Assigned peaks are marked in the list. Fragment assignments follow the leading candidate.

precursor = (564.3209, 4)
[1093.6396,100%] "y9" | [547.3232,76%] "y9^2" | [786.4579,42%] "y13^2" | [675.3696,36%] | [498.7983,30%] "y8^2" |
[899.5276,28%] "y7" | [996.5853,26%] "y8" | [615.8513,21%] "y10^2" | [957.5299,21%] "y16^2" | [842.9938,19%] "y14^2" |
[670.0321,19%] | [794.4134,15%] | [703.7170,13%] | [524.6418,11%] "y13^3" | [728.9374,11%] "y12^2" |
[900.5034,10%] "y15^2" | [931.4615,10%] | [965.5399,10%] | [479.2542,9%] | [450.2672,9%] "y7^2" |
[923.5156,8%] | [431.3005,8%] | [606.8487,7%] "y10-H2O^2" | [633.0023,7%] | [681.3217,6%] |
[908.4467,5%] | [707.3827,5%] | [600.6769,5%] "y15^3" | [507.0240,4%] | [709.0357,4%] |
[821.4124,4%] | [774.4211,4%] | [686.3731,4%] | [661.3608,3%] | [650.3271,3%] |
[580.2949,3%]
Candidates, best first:
1) VLQNDIDLLHPPPELEKRK (0.99)
Mods: none
Theoretical neutral mass: 2253.2481 Da
Precursor mass error: +2.8 ppm
Intensity explained: 70%
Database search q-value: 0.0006
Protein match: Small ribosomal subunit protein eS27w (RPS27D, Q8L953)
Protein positions: 2-20
Protein's organism: Arabidopsis thaliana
Neutral mass: 2253.254 Da
Order not shown by the fragments: V1-Q3, P13-K19

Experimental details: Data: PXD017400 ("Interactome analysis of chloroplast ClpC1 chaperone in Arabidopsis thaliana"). The sample derives from Arabidopsis thaliana. Conditions of this sample: material: rosette leaf, StrepTactin affinity eluate. Proteins were digested with trypsin. Recorded on Q Exactive.